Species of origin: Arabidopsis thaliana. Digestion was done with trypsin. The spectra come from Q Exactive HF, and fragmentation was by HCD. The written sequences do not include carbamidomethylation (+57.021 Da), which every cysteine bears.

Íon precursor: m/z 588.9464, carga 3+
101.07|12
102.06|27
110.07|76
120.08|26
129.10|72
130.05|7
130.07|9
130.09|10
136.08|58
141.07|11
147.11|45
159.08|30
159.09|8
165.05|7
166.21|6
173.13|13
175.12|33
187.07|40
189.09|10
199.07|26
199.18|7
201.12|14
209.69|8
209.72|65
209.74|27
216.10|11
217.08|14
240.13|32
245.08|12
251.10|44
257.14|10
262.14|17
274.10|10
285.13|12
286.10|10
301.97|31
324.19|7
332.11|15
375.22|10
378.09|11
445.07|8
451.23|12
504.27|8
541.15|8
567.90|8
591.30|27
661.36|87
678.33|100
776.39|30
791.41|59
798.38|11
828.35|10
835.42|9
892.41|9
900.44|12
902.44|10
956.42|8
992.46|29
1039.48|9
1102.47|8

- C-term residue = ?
  Lysine (K)

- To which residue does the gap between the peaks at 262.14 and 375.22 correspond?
  Observed difference: 113.08. Matching residue: leucine or isoleucine (L/I). Residue mass: 113.08.

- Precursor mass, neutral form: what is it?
  The calculation (m/z − 1.00728) × 3 returns 1763.817 Da.

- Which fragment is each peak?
    147.11 y1
  262.14 y2
  375.22 y3
  504.27 y4
  591.30 y5
  678.33 y6
  791.41 y7
  129.10 y1-H2O
  130.09 y1-NH3
  902.44 y8-NH3
  451.23 y8-H2O²⁺
  240.13 b2-H2O
  828.35 b7-H2O
  956.42 b8-H2O
  102.06 a1
  101.07 immonium Q
  159.09 immonium W

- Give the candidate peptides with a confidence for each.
  EKWGEESQLSSEIDK (near certain, 99%)
Another precursor seems to contribute: GESEDPIFER [z=2] - y1 175.12, b2 187.07, b3 274.10, y5 661.36, y6 776.39, y8 992.46